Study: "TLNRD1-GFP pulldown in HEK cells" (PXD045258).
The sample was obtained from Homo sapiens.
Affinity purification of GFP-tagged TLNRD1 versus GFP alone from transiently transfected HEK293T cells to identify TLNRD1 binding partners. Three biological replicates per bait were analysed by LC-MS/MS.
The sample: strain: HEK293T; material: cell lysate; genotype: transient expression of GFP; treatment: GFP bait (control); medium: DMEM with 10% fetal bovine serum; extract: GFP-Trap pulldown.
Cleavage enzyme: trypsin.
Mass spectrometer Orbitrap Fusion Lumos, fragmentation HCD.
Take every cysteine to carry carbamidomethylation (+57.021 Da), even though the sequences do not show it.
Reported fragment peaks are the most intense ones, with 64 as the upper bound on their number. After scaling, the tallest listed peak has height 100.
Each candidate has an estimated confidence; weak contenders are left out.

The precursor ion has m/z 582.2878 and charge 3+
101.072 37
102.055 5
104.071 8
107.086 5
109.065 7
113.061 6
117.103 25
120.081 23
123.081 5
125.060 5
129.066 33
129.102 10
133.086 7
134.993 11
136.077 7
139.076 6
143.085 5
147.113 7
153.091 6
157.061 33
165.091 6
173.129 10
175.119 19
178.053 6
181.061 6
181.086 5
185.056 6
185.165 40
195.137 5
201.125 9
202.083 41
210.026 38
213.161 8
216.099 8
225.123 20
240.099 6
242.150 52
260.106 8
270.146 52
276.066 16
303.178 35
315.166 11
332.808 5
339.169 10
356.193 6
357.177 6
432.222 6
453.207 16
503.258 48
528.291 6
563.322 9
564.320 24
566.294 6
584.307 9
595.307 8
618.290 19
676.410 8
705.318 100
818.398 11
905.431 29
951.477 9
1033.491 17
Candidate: (+27.99)-QISNLQQSISDAEQR, 0.75; or QIS(+27.99)NLQQSISDAEQR, 0.15
The doubt is over which residue is modified.
Protein's organism: Homo sapiens; Observed mass: 1743.842 Da
Fragment annotation (best match):
  175.119 y1
  303.178 y2
  432.222 y3
  503.258 y4
  618.290 y5
  705.318 y6
  818.398 y7
  905.431 y8
  1033.491 y9
  157.061 b1
  270.146 b2
  357.177 b3
  584.307 b5
  339.169 b3-H2O
  453.207 b4-H2O
  566.294 b5-H2O
  129.066 a1
  242.150 a2
  173.129 IS-CO internal
  201.125 IS internal
  202.083 SN internal
  216.099 QS internal
  315.166 ISN internal
  356.193 NLQ internal
  101.072 immonium Q
  102.055 immonium E